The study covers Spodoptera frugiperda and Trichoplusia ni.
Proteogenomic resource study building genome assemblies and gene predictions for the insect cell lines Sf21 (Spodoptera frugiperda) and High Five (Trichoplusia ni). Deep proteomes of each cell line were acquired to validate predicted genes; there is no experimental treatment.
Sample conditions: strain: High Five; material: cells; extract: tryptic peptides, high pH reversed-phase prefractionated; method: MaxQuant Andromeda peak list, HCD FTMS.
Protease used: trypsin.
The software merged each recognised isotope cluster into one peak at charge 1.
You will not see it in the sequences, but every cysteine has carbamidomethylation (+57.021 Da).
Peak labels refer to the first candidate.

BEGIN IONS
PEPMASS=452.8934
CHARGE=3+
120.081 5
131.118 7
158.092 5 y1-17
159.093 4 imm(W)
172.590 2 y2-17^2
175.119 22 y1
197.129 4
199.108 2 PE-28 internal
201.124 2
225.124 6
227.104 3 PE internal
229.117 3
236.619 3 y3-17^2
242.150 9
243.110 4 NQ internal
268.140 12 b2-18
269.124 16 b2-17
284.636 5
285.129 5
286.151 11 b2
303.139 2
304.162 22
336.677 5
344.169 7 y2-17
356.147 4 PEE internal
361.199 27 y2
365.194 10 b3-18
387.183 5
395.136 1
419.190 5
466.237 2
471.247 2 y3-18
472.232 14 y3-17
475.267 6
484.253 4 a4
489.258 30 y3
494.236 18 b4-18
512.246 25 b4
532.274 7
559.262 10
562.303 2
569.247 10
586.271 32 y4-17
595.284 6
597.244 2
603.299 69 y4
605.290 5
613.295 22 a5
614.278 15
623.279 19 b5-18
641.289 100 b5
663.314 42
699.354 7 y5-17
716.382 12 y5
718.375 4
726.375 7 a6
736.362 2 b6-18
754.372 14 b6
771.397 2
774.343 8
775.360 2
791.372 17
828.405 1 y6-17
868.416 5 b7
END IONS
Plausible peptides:
* ERPEELNQWR	99%
Molecular formula: C58H89N19O19
Calculated monoisotopic mass: 1355.6582 Da
Error: +0.1 ppm
Matched intensity: 70%
Backbone bonds with an ion: 7 of 9
From protein: Uncharacterized protein LOC113498285 (LOC113498285, A0A7E5W162)
Neutral mass: 1355.658 Da